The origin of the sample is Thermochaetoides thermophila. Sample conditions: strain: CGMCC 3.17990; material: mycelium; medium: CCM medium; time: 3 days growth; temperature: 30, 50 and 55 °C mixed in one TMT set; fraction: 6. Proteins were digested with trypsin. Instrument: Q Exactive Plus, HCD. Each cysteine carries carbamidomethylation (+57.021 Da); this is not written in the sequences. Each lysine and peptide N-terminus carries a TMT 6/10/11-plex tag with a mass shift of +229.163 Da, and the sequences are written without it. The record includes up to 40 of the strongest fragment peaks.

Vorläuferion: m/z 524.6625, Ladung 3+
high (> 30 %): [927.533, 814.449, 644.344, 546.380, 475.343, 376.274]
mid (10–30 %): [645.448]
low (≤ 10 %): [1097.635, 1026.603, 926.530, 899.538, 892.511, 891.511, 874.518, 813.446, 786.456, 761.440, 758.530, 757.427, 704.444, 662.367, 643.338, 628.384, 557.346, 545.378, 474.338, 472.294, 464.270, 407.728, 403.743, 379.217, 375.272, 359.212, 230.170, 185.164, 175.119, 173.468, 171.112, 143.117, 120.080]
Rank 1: EIGDLGLVAVK
Certainty: confident
Chemical formula: C66[13C]8H128N14[15N]2O20
Monoisotopic mass: 1570.9700 Da
Error: -2.7 ppm
Explained intensity: 89%
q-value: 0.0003
Protein: DNA ligase (CTHT_0069830, G0SHF4)
Organism: Chaetomium thermophilum
Neutral mass: 1570.966 Da
Stretches of unproven order: G3-D4
Ion assignments:
| m/z | ion |
|---|---|
| 143.12 | internal IG-CO |
| 171.11 | internal IG |
| 230.17 | intact tag |
| 359.21 | b1 |
| 376.27 | y1 |
| 472.29 | b2 |
| 475.34 | y2 |
| 546.38 | y3 |
| 644.34 | b4 |
| 645.45 | y4 |
| 757.43 | b5 |
| 758.53 | y5 |
| 786.46 | a6 |
| 814.45 | b6 |
| 899.54 | a7 |
| 927.53 | b7 |
| 1026.60 | b8 |
| 1097.64 | b9 |